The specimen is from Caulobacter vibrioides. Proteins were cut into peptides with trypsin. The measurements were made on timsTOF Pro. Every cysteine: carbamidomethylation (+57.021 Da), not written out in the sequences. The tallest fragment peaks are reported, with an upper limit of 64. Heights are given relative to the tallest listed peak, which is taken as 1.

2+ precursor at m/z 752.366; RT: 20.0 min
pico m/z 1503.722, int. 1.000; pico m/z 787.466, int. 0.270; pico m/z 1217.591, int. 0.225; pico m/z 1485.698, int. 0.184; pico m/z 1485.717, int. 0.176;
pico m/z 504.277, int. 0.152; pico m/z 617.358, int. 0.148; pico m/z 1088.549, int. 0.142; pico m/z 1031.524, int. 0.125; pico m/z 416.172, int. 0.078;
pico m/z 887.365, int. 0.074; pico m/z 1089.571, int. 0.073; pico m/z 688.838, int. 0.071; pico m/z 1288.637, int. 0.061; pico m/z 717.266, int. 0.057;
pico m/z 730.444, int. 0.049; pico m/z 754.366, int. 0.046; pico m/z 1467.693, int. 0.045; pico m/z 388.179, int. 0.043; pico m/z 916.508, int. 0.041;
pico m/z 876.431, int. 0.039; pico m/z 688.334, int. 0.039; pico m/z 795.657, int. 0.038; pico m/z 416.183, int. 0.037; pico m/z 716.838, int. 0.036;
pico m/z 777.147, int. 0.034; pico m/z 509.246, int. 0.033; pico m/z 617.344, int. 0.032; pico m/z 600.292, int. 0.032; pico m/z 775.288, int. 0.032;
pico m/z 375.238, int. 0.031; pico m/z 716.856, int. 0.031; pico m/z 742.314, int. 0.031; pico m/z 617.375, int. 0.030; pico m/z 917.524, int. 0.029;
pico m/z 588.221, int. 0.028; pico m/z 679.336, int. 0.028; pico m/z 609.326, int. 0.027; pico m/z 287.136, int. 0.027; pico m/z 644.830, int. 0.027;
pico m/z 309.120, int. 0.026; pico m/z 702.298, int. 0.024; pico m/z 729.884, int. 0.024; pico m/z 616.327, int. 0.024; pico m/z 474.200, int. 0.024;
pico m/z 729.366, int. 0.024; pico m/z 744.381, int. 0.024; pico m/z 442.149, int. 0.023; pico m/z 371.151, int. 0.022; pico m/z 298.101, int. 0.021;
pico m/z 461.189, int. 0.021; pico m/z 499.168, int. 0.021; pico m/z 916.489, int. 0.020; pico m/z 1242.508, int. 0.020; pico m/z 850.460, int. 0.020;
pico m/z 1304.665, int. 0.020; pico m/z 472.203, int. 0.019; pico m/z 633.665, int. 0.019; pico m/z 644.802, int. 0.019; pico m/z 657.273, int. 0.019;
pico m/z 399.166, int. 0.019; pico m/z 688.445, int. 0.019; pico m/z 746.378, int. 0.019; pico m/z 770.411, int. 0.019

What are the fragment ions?
1503.72 [precursor], 787.47 [y7], 1217.59 [y11], 504.28 [y4], 617.36 [y5], 1088.55 [y10], 1031.52 [y9], 887.37 [b10], 1288.64 [y12], 717.27 [b8], 730.44 [y6], 388.18 [a5], 916.51 [y8], 688.33 [y13^2], 416.18 [b5], 600.29 [y11-H2O^2], 375.24 [y3], 716.86 [y14^2], 588.22 [b7], 679.34 [y13-H2O^2], 287.14 [b4], 644.83 [y12^2]

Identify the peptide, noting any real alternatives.
AGSAEGDEGLLELSR (firm, 99%)

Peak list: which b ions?
b4, b5, b7, b8 and b10.

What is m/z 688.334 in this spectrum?
m/z 688.334 = y13^2; the last 13 residues (SAEGDEGLLELSR), charge 2+.

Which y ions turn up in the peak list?
y3, y4, y5, y6, y7, y8, y9, y10, y11, y12, y13 and y14.

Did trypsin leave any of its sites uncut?
It has none.